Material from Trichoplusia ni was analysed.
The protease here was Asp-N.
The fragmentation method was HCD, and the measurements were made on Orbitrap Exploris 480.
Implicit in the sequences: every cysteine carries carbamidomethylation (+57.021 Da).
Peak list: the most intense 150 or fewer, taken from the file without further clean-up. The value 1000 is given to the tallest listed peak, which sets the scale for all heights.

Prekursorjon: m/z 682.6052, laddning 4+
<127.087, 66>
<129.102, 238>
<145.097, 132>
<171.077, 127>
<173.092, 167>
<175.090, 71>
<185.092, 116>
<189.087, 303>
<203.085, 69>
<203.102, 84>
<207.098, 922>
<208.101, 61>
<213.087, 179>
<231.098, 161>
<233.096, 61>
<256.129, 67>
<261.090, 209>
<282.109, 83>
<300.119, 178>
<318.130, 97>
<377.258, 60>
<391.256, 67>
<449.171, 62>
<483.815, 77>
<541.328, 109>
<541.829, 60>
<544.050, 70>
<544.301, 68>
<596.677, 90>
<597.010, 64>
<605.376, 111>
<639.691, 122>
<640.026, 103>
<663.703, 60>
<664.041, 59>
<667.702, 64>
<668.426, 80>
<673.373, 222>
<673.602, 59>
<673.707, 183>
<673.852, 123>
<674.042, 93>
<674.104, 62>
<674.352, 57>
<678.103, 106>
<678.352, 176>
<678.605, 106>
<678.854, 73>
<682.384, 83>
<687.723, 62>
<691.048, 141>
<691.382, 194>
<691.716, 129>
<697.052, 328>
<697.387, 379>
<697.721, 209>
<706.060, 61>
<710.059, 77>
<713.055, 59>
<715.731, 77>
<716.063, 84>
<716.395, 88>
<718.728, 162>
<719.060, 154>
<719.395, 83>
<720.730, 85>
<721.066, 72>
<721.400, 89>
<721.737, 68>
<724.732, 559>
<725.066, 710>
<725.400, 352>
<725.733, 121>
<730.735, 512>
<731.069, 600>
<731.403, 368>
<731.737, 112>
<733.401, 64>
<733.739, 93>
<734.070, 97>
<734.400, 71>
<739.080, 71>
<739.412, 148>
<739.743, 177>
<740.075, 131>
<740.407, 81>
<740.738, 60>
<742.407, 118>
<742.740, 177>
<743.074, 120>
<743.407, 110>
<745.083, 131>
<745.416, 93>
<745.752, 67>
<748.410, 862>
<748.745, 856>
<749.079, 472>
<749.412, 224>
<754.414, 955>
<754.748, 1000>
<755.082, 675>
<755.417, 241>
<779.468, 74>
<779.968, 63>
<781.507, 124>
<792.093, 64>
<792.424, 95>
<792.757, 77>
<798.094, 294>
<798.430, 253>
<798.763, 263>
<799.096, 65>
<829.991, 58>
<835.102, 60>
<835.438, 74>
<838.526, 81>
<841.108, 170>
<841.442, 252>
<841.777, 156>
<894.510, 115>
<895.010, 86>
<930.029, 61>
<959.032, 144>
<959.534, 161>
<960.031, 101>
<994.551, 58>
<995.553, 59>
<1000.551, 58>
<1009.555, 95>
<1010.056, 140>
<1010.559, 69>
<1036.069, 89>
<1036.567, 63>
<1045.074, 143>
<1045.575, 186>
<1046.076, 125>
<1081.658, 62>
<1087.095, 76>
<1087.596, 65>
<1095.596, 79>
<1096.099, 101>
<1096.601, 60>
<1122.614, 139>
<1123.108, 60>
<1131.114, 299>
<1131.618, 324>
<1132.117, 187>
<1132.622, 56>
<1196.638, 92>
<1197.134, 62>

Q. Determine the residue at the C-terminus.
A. Serine, symbol S.

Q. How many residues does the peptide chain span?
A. 26 residues long.

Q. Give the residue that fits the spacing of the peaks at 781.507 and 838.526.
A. Gap of 57.019 observed, consistent with residue mass 57.021 for glycine (G).

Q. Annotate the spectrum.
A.
m/z 145.097: TA-CO internal
m/z 173.092: TA internal
m/z 175.090: AM-CO internal
m/z 189.087: y2-H2O
m/z 203.085: AM internal
m/z 203.102: TE-CO internal
m/z 207.098: y2
m/z 208.101: y2 isotope
m/z 213.087: TE-H2O internal
m/z 231.098: TE internal
m/z 233.096: ME-CO internal
m/z 261.090: ME internal
m/z 318.130: y3-H2O
m/z 391.256: b8(2+)
m/z 449.171: y4-H2O
m/z 483.815: b10(2+)
m/z 541.328: b11(2+)
m/z 541.829: b11(2+) isotope
m/z 596.677: b17(3+)
m/z 597.010: b17(3+) isotope
m/z 605.376: b12(2+)
m/z 639.691: b18(3+)
m/z 640.026: b18(3+) isotope
m/z 668.426: b7
m/z 673.373: b19(3+)
m/z 673.707: b19(3+) isotope
m/z 674.042: b19(3+) 2nd isotope
m/z 678.103: parent-H2O(4+)
m/z 678.352: parent-NH3(4+)
m/z 678.605: parent-NH3(4+) isotope
m/z 678.854: parent-NH3(4+) 2nd isotope
m/z 697.052: b20(3+)
m/z 697.387: b20(3+) isotope
m/z 697.721: b20(3+) 2nd isotope
m/z 730.735: b21(3+)
m/z 731.069: b21(3+) isotope
m/z 731.403: b21(3+) 2nd isotope
m/z 731.737: b21(3+) 3rd isotope
m/z 754.414: b22(3+)
m/z 754.748: b22(3+) isotope
m/z 755.082: b22(3+) 2nd isotope
m/z 755.417: b22(3+) 3rd isotope
m/z 779.468: b15(2+)
m/z 779.968: b15(2+) isotope
m/z 781.507: b8
m/z 798.094: b23(3+)
m/z 798.430: b23(3+) isotope
m/z 798.763: b23(3+) 2nd isotope
m/z 799.096: b23(3+) 3rd isotope
m/z 829.991: b16(2+)
m/z 838.526: b9
m/z 841.108: b24(3+)
m/z 841.442: b24(3+) isotope
m/z 841.777: b24(3+) 2nd isotope
m/z 894.510: b17(2+)
m/z 895.010: b17(2+) isotope
m/z 959.032: b18(2+)
m/z 959.534: b18(2+) isotope
m/z 960.031: b18(2+) 2nd isotope
m/z 1000.551: b19-H2O(2+)
m/z 1009.555: b19(2+)
m/z 1010.056: b19(2+) isotope
m/z 1010.559: b19(2+) 2nd isotope
m/z 1036.069: b20-H2O(2+)
m/z 1036.567: b20-H2O(2+) isotope
m/z 1045.074: b20(2+)
m/z 1045.575: b20(2+) isotope
m/z 1046.076: b20(2+) 2nd isotope
m/z 1081.658: b11
m/z 1087.095: b21-NH3(2+)
m/z 1087.596: b21-NH3(2+) isotope
m/z 1095.596: b21(2+)
m/z 1096.099: b21(2+) isotope
m/z 1096.601: b21(2+) 2nd isotope
m/z 1122.614: b22-NH3(2+)
m/z 1123.108: b22-NH3(2+) isotope
m/z 1131.114: b22(2+)
m/z 1131.618: b22(2+) isotope
m/z 1132.117: b22(2+) 2nd isotope
m/z 1132.622: b22(2+) 3rd isotope
m/z 1196.638: b23(2+)
m/z 1197.134: b23(2+) isotope

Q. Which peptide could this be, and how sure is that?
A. AKGRLAALGKDKGKYTEETATAMETS
How sure: 99%
Competing matches: -